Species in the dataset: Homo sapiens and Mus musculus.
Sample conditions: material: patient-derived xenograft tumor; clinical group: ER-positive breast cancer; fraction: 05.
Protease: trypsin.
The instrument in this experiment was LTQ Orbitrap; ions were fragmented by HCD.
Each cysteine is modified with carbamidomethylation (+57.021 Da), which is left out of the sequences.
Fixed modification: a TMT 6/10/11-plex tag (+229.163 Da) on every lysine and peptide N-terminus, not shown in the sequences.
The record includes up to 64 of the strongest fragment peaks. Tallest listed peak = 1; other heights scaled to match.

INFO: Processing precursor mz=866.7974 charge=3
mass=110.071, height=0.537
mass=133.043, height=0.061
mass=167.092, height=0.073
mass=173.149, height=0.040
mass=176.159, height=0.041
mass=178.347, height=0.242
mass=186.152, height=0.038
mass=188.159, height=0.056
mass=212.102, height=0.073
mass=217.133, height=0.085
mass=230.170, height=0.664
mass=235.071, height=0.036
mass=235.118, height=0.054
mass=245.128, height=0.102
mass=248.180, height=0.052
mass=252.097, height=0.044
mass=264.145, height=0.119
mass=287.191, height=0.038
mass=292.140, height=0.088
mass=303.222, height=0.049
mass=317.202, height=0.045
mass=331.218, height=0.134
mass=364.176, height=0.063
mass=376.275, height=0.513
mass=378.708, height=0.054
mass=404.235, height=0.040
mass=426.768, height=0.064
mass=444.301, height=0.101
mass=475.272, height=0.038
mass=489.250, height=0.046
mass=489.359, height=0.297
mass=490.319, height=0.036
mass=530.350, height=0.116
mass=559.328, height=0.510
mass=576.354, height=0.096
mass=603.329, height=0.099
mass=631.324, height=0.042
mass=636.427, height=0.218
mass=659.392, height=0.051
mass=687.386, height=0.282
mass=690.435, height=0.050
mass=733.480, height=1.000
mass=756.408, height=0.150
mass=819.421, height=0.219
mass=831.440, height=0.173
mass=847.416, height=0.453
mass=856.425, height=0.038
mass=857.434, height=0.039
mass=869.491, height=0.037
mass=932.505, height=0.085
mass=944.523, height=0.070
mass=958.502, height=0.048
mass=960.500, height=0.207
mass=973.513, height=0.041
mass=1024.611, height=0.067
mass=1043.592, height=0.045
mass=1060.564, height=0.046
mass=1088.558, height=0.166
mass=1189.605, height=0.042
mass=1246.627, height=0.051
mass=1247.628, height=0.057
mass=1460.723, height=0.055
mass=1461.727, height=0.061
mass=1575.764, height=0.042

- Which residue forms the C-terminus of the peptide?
  K (lysine).

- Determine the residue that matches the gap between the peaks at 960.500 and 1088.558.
  Gap: 128.058 | Match: glutamine (Q) | Residue mass: 128.059

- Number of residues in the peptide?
  Number of residues: 19.

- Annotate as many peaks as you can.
  376.275 is y1; 489.359 is y2; 636.427 is y3; 733.480 is y4; 1024.611 is y7; 331.218 is b1; 444.301 is b2; 559.328 is b3; 687.386 is b4; 847.416 is b5; 960.500 is b6; 1088.558 is b7; 1189.605 is b8; 1246.627 is b9; 1460.723 is b11; 303.222 is a1; 659.392 is a4; 819.421 is a5; 932.505 is a6; 1060.564 is a7; 212.102 is internal-NP; 217.133 is internal-PF-CO; 235.118 is internal-HP; 245.128 is internal-PF; 292.140 is internal-PGH; 110.071 is imm. H; 133.043 is imm. C(cam); 230.170 is intact tag; 1247.628 is b9+i; 1461.727 is b11+i

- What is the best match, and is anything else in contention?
  1) TLDQCIQTGVDNPGHPFIK - 99%